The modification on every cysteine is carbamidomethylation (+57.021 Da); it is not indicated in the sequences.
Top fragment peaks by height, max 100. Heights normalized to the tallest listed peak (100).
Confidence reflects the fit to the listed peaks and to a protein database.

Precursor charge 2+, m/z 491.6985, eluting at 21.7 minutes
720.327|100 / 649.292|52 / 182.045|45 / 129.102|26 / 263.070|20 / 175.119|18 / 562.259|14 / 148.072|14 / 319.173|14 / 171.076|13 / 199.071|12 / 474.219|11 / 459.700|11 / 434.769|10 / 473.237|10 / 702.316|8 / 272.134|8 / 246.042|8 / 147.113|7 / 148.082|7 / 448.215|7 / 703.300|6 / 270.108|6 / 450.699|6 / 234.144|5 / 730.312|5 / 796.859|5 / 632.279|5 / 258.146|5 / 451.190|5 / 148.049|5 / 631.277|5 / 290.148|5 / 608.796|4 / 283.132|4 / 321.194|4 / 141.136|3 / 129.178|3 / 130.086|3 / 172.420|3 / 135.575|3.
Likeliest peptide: DM[Oxidation]ASNEGSR (99%)
PTMs: oxidation on M2
Molecular formula: C35H59N13O18S
Backbone bonds with an ion: 6 of 8
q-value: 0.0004
Taxon: Homo sapiens
Residues the ladder does not order: D1-M2, G7-S8
Identified fragments: 175.119 = y1 | 199.071 = b2-CH4SO | 263.070 = b2 | 270.108 = b3-CH4SO | 319.173 = y3 | 448.215 = y4 | 459.700 = precursor-CH4SO^2 | 562.259 = y5 | 631.277 = y6-H2O | 649.292 = y6 | 702.316 = y7-H2O | 703.300 = y7-NH3 | 720.327 = y7

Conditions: Sample species: Homo sapiens. The study asks how the antiviral protein viperin affects cholesterol biosynthesis and which proteins it binds. FLAG-tagged viperin or empty vector was expressed in HEK293T cells, and anti-FLAG immunoprecipitates were analysed by label-free proteomics in triplicate to define the viperin interactome. Conditions of this sample: strain: HEK293T; material: cells; genotype: 3x-FLAG-viperin overexpression; treatment: anti-FLAG pull-down; extract: anti-FLAG immunoprecipitation. Proteolytic enzyme: trypsin. For these measurements the instrument was Orbitrap Fusion and fragmentation was done by HCD.